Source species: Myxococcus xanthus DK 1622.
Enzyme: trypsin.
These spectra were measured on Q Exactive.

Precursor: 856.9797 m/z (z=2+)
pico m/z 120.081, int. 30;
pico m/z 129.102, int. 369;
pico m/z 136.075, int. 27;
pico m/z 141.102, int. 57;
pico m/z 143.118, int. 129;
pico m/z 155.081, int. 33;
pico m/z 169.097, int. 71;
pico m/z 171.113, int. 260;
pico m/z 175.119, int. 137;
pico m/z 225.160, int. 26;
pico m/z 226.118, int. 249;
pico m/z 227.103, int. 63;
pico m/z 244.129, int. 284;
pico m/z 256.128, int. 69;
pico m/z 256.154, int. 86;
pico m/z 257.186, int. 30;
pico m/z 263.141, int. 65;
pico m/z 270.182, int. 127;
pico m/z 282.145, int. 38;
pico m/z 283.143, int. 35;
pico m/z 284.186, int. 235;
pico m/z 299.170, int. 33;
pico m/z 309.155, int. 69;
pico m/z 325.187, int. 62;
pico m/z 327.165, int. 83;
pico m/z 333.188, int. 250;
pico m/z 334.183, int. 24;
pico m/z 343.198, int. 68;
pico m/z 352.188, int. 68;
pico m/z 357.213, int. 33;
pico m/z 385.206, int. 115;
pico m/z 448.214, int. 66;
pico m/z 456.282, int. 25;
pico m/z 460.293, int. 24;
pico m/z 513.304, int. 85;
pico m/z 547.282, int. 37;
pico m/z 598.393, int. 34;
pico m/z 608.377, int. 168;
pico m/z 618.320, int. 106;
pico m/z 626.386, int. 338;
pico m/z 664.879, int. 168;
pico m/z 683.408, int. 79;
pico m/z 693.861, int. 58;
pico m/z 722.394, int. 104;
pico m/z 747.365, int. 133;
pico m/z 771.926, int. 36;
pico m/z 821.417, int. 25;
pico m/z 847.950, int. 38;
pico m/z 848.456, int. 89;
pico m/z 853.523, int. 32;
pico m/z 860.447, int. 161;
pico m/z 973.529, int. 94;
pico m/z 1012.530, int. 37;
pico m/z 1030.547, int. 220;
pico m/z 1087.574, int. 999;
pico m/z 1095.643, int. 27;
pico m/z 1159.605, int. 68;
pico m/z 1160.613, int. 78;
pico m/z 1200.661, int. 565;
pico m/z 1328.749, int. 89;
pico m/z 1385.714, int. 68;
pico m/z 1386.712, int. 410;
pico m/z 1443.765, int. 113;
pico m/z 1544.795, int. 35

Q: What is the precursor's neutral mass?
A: 1711.945 Da, obtained as 2 × (m/z − 1.00728).

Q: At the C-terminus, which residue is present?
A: The residue is arginine (R).

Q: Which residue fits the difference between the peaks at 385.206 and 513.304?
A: Taking the difference yields 128.098, in agreement with lysine (K), residue mass 128.095.

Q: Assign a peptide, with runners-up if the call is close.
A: GLVDKLGGLLEAVDSAR
Confidence in the match: 0.99
Close rivals: -

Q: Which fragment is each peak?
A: 143.12: a2, 171.11: b2, 175.12: y1, 244.13: DK internal, 270.18: b3, 333.19: y3, 343.20: VDK internal, 357.21: a4, 385.21: b4, 448.21: y4, 456.28: LVDK internal, 513.30: b5, 547.28: y5, 598.39: a6, 608.38: b6-H2O, 618.32: y6, 626.39: b6, 664.88: y13(2+), 683.41: b7, 722.39: y14(2+), 747.37: y7, 771.93: y15(2+), 848.46: parent-NH3(2+), 853.52: b9, 860.45: y8, 973.53: y9, 1012.53: y10-H2O, 1030.55: y10, 1087.57: y11, 1095.64: b11, 1200.66: y12, 1328.75: y13, 1443.77: y14

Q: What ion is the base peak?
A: m/z: 1087.574 | Ion: y11 | Description: the last 11 residues (GGLLEAVDSAR), charge 1+